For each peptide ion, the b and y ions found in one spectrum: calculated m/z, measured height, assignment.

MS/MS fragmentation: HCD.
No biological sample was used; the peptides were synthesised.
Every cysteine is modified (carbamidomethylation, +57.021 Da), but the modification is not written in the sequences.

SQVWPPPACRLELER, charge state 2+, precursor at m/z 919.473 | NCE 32
• {175.119, 740} = y1
• {216.098, 894} = b2
• {315.166, 999} = b3
• {417.246, 245} = y3
• {501.246, 240} = b4
• {669.353, 705} = y11++
• {762.393, 330} = y12++
• {1240.647, 121} = y10
• {1337.699, 283} = y11
• {1663.826, 96} = b14

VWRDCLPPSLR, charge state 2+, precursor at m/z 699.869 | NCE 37
• {175.119, 999} = y1
• {286.155, 218} = b2
• {288.203, 90} = y2
• {442.256, 87} = b3
• {472.288, 96} = y4
• {557.283, 296} = b4
• {557.295, 296} = y9++
• {569.341, 555} = y5
• {650.335, 93} = y10++
• {717.314, 153} = b5
• {830.398, 439} = b6
• {842.455, 285} = y7
• {957.482, 315} = y8
• {1111.535, 105} = b9
• {1224.619, 73} = b10

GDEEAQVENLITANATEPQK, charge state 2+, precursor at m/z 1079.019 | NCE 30
• {147.113, 31} = y1
• {173.056, 76} = b2
• {302.098, 132} = b3
• {372.224, 999} = y3
• {431.141, 129} = b4
• {501.267, 126} = y4
• {502.178, 232} = b5
• {602.314, 147} = y5
• {630.237, 104} = b6
• {673.352, 129} = y6
• {729.305, 202} = b7
• {787.394, 267} = y7
• {858.432, 230} = y8
• {959.479, 781} = y9
• {1072.563, 540} = y10
• {1085.475, 172} = b10
• {1185.647, 163} = y11
• {1299.690, 261} = y12
• {1428.733, 456} = y13
• {1527.801, 242} = y14
• {1655.860, 50} = y15

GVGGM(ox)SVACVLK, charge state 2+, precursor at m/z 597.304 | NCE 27
• {147.113, 249} = y1
• {157.097, 323} = b2
• {214.119, 104} = b3
• {260.197, 261} = y2
• {271.140, 85} = b4
• {359.265, 121} = y3
• {418.175, 113} = b5
• {462.238, 258} = y8++
• {490.749, 80} = y9++
• {505.208, 27} = b6
• {519.260, 302} = y10++
• {568.794, 129} = y11++
• {590.333, 949} = y5
• {604.276, 45} = b7
• {675.313, 22} = b8
• {689.401, 357} = y6
• {776.433, 999} = y7
• {835.344, 22} = b9
• {923.469, 172} = y8
• {934.412, 38} = b10
• {980.490, 144} = y9
• {1037.512, 809} = y10
• {1047.496, 38} = b11

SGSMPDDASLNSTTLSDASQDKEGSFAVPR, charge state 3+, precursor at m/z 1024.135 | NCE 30
• {145.061, 105} = b2
• {175.119, 154} = y1
• {232.093, 999} = b3
• {272.172, 540} = y2
• {363.133, 83} = b4
• {371.240, 88} = y3
• {696.349, 169} = y13++
• {733.399, 278} = y7
• {753.863, 80} = y14++
• {797.379, 151} = y15++
• {853.921, 68} = y16++
• {862.442, 212} = y8
• {904.445, 228} = y17++
• {954.969, 123} = y18++
• {990.537, 247} = y9
• {998.485, 267} = y19++
• {1055.506, 414} = y20++
• {1105.564, 130} = y10
• {1112.048, 236} = y21++
• {1155.564, 406} = y22++
• {1191.083, 272} = y23++
• {1233.622, 93} = y11
• {1248.596, 175} = y24++
• {1306.109, 190} = y25++
• {1320.654, 153} = y12
• {1354.636, 815} = y26++
• {1391.691, 134} = y13
• {1593.750, 157} = y15

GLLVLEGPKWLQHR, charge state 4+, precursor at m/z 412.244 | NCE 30
• {171.113, 235} = b2
• {175.119, 289} = y1
• {284.197, 53} = b3
• {312.178, 125} = y2
• {384.209, 54} = y9+++
• {421.903, 49} = y10+++
• {440.236, 169} = y3
• {482.777, 150} = y7++
• {511.288, 731} = y8++
• {553.320, 302} = y4
• {575.809, 507} = y9++
• {632.352, 999} = y10++
• {681.886, 175} = y11++
• {739.400, 295} = y5
• {867.495, 76} = y6
• {964.548, 58} = y7
• {1021.569, 71} = y8